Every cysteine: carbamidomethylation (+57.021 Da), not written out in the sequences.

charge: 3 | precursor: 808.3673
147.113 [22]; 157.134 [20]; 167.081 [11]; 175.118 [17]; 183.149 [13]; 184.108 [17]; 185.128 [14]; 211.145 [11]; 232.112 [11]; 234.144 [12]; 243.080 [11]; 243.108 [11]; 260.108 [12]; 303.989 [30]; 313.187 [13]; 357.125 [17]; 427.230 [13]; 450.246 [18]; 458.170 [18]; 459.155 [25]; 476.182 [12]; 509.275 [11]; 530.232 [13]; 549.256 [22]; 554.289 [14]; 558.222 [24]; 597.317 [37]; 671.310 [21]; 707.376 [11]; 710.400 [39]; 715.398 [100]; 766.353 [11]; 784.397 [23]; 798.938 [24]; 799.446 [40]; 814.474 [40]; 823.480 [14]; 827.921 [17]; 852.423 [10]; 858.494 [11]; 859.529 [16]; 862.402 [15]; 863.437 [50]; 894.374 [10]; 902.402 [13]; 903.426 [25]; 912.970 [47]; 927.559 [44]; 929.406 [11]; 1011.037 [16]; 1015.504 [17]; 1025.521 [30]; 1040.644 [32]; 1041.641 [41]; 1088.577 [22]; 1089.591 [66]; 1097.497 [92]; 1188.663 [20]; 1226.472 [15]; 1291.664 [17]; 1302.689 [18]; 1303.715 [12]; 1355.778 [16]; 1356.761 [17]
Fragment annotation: 175.118: y1, 450.246: y3, 597.317: y4, 710.400: y5, 823.480: y6, 243.080: b2-H2O, 357.125: b3-H2O, 894.374: b8-NH3
Suggested sequence: EMNPPDNIDNEESDIIFFQR
Confidence: strong
Close rivals: none in contention
Share of listed intensity explained: 11%
Neutral mass: 2422.080 Da

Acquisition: Organism of origin: Bos taurus. Experimental condition: material: testes parenchyma. Digestion of the proteins employed trypsin. Tandem mass spectra were obtained on Q Exactive by means of HCD fragmentation.